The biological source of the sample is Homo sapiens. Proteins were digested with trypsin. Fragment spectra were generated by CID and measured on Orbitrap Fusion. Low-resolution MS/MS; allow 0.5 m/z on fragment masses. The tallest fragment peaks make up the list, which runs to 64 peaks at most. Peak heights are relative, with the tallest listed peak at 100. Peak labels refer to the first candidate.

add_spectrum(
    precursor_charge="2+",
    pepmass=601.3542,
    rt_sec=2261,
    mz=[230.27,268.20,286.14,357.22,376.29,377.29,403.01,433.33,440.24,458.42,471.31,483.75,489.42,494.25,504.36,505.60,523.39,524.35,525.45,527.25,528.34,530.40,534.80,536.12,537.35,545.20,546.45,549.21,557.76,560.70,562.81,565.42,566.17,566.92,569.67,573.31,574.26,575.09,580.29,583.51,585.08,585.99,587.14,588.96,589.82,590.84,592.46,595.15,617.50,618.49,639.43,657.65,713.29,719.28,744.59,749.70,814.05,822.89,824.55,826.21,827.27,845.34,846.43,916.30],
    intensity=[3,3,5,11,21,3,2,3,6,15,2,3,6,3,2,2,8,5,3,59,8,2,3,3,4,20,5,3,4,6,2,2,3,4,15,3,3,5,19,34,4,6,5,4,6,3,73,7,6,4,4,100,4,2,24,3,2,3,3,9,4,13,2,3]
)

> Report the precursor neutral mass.
1200.694 Da, from (m/z − 1.00728) × 2.

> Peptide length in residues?
10 residues long.

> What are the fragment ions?
376.29 -> y1 +K(tmt) | 489.42 -> y2 +L | 657.65 -> y4 +PA | 744.59 -> y5 +S | 845.34 -> y6 +T | 286.14 -> b3 +(ac)-ATA | 357.22 -> b4 +A | 458.42 -> b5 +T | 713.29 -> b8 +SPA | 826.21 -> b9 +L | 268.20 -> b3-H2O | 440.24 -> b5-H2O | 527.25 -> b6-H2O | 545.20 -> b6 or y9(2+) | 592.46 -> precursor-H2O(2+) | 377.29 -> y1+i | 528.34 -> b6-H2O+i | 827.27 -> b9+i | 846.43 -> y6+i

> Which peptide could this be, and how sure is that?
(ac)-ATAATSPALK(tmt), confident, 99%

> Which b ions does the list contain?
b3, b4, b5, b8 and b9.